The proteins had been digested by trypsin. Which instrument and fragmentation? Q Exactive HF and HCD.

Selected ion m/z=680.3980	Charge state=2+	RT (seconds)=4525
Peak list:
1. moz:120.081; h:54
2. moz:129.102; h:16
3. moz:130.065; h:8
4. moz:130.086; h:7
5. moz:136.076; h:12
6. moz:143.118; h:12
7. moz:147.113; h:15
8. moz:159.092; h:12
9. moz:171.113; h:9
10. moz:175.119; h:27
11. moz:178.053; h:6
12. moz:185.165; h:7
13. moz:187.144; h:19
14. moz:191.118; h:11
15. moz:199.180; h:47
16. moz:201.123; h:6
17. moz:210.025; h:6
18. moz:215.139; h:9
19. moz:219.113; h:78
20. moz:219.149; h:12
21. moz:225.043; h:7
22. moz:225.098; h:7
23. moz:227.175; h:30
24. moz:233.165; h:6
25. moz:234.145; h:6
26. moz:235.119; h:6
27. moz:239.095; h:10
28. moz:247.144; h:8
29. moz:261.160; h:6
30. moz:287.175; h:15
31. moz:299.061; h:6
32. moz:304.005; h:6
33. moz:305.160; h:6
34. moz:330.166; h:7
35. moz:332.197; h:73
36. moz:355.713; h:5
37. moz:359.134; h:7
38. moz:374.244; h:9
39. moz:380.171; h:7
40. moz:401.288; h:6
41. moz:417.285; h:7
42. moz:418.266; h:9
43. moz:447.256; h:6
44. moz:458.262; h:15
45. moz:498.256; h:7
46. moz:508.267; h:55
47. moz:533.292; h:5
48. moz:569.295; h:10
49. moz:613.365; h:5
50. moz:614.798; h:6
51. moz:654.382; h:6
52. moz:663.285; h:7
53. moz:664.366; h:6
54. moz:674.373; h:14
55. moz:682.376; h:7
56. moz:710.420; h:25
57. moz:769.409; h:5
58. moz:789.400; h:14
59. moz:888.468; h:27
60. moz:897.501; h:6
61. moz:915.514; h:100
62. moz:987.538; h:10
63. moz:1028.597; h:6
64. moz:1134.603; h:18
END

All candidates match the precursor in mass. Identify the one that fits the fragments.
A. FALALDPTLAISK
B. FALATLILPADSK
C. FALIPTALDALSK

Answer: C, FALIPTALDALSK.

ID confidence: very likely
Lower-ranked matches: FALLPTALDALSK (long shot)
Ion assignments (best match):
120.08,immonium F
129.10,y1-H2O
130.09,y1-NH3
147.11,y1
191.12,a2
219.11,b2
234.15,y2
332.20,b3
418.27,y4
458.26,y9²⁺
498.26,internal PTALD
533.29,y5
569.30,internal PTALDA
897.50,y9-H2O
915.51,y9
1028.60,y10